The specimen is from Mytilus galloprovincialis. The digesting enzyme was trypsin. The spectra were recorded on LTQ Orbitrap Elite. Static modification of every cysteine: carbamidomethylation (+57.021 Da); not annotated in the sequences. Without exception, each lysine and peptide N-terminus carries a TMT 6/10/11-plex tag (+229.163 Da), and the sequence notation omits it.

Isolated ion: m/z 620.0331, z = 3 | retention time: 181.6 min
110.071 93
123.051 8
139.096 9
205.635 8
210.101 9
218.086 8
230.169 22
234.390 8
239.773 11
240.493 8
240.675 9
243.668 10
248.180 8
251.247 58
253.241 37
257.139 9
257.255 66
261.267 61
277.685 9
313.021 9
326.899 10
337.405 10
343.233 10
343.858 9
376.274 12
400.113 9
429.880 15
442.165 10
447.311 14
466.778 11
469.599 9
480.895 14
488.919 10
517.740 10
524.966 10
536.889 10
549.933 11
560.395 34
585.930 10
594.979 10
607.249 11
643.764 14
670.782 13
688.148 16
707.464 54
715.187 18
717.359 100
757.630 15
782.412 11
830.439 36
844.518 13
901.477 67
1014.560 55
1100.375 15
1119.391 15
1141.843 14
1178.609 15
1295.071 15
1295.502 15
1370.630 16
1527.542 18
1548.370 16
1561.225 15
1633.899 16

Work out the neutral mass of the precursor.
Mass (neutral) 1857.077 Da, computed as (m/z − 1.00728) × 3.

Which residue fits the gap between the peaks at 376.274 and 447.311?
The spacing of 71.037 matches alanine (A), whose residue mass is 71.037.

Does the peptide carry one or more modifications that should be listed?
No, nothing to report.

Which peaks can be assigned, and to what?
717.36  b5
110.07  immonium H
901.48  b7
1014.56  b8
707.46  y4
830.44  b6
560.40  y3
230.17  intact tag
447.31  y2
844.52  y5
376.27  y1

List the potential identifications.
DAVSDLALHFLAK [confident]

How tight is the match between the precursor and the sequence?
The m/z should be 620.0328 in theory, so the error is +0.5 ppm.

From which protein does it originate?
T-complex protein 1 subunit delta (MGAL_10B055591, A0A8B6FRQ3), residues 1206 to 1218.

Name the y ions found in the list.
y1, y2, y3, y4 and y5.